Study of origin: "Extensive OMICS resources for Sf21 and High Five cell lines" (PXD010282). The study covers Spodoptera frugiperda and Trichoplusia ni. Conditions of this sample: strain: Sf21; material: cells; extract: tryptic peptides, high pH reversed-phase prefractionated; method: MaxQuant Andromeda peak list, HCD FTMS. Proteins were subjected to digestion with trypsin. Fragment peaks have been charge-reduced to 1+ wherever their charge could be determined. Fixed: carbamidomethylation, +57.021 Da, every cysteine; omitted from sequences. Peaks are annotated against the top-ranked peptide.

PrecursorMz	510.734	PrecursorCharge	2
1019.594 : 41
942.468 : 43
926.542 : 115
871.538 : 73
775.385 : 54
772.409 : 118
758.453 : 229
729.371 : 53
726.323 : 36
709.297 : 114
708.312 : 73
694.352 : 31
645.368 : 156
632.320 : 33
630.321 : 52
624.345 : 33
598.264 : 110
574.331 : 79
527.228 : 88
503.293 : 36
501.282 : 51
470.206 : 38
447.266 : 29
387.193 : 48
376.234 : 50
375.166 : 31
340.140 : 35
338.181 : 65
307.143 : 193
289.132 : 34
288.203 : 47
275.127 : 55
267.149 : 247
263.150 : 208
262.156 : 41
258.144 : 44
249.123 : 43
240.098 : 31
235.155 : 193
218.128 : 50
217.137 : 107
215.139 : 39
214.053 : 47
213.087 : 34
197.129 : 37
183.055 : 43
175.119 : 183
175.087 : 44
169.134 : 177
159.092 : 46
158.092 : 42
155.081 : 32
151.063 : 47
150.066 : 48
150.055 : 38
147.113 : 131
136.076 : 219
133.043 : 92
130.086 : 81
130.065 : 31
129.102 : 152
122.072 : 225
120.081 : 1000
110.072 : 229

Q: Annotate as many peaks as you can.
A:
immonium F: 120.081
y1-H2O: 129.102
y1-NH3: 130.086
immonium C(cam): 133.043
immonium Y: 136.076
y1: 147.113
a2: 267.149
y2-H2O: 289.132
y2: 307.143
y3: 470.206
y4: 527.228
y5: 598.264
y6-NH3: 709.297
y6: 726.323

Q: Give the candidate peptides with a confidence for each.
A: FFQAGYCK (firm)